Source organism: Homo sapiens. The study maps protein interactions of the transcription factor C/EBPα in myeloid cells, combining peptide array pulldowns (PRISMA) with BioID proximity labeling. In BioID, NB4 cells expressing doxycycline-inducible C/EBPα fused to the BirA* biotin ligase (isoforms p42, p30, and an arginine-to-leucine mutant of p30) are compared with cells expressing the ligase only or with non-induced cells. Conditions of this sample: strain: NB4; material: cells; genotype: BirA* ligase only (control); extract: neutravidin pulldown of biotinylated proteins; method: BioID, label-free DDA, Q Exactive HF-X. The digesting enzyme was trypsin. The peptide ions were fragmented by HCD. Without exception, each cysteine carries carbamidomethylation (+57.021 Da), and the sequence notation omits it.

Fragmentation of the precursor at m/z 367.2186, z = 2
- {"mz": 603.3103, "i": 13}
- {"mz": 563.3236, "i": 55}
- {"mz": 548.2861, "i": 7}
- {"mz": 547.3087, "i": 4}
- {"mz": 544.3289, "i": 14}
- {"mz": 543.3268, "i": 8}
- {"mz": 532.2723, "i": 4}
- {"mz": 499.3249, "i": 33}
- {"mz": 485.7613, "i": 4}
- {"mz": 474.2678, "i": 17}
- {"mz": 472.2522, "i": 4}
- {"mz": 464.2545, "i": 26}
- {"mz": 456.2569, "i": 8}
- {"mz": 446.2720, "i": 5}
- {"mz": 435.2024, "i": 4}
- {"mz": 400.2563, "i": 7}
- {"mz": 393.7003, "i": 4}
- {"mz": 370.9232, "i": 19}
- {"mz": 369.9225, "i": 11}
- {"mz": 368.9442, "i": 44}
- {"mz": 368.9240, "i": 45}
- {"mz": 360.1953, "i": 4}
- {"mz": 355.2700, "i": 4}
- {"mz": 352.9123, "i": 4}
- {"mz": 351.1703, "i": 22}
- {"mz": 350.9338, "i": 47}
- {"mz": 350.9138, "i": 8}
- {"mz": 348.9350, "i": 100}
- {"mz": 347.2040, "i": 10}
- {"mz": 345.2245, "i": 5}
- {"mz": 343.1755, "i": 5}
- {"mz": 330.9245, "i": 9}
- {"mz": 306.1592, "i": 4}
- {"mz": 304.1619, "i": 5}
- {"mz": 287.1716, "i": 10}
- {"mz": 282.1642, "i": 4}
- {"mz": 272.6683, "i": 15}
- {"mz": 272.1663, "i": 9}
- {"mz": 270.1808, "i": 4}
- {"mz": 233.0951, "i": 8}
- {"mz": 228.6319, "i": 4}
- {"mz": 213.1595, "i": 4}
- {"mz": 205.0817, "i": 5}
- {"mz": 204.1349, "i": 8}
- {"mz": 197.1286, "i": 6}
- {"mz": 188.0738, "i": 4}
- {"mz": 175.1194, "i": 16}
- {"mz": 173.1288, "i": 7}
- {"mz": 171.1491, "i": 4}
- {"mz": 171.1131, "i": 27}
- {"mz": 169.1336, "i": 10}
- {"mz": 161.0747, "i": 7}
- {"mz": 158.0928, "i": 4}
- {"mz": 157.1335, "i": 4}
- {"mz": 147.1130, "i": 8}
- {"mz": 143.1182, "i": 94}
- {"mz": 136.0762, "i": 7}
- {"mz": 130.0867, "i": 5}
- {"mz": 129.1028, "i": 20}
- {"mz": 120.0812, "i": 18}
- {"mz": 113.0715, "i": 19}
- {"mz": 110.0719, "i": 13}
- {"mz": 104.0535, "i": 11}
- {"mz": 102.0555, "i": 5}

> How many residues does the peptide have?
Residues: 7.

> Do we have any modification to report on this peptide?
Yes, namely oxidation on M5.

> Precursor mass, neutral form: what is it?
732.423 Da; that is (m/z − 1.00728) times 2.

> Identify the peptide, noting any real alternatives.
AVVLM[+15.9949]GK - very strong

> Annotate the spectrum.
147.11 (y1+), 204.13 (y2+), 351.17 (y3+), 464.25 (y4+), 563.32 (y5+), 282.16 (y5++), 171.11 (b2+), 270.18 (b3+), 129.10 (y1-H2O+), 130.09 (y1-NH3+), 287.17 (y3-CH4SO+), 400.26 (y4-CH4SO+), 499.32 (y5-CH4SO+), 143.12 (a2+), 360.20 (int VLM[+15.9949]), 104.05 (imm M)

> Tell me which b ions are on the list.
b2 and b3.

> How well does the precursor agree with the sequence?
The theoretical value, m/z 367.2175, yields a relative error of +3.1 ppm.

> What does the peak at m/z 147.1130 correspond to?
The peak at m/z 147.1130 comes from y1+, that is, the last residue (K), charge 1+.